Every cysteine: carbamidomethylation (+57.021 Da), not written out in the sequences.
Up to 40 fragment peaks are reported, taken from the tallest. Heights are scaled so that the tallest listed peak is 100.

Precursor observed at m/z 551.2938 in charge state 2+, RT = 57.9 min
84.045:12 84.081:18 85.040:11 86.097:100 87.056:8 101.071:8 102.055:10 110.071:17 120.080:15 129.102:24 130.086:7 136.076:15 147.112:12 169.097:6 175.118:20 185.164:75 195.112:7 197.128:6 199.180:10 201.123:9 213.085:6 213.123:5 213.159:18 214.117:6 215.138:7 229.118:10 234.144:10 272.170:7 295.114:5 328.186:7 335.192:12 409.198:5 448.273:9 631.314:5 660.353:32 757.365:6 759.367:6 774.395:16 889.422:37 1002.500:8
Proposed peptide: VLDNPDLTSK
Probability correct: 99%
Monoisotopic mass: 1100.5714 Da; Share of listed intensity explained: 72%; Bond coverage: 8 of 9; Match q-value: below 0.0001; Protein match: Connector enhancer of kinase suppressor of ras 2 (Cnksr2, Q80YA9); Protein's organism: Mus musculus; Precursor neutral mass: 1100.573 Da; Residues the ladder does not order: P5-D6
What each peak is: K-NH3 immonium 84.08, L/I immonium 86.10, N immonium 87.06, y1-H2O 129.10, y1-NH3 130.09, y1 147.11, a2 185.16, int(LT-H2O) 197.13, int(LD-CO) 201.12, int(PD) 213.09, b2 213.16, int(LT) 215.14, int(LD) 229.12, y2 234.14, b3 328.19, y3 335.19, y4 448.27, y6 660.35, y7-NH3 757.37, y7 774.40, y8 889.42, y9 1002.50

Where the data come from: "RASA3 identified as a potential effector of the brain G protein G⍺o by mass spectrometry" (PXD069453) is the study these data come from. Organism: Mus musculus. Recorded for this sample: material: whole brain lysate immunoprecipitate; treatment: anti-Gαo IP, GDP; dose: 100 µM nucleotide; extract: gel plug in-gel tryptic digest. Cleavage enzyme: trypsin. Spectrometer: Q Exactive Plus.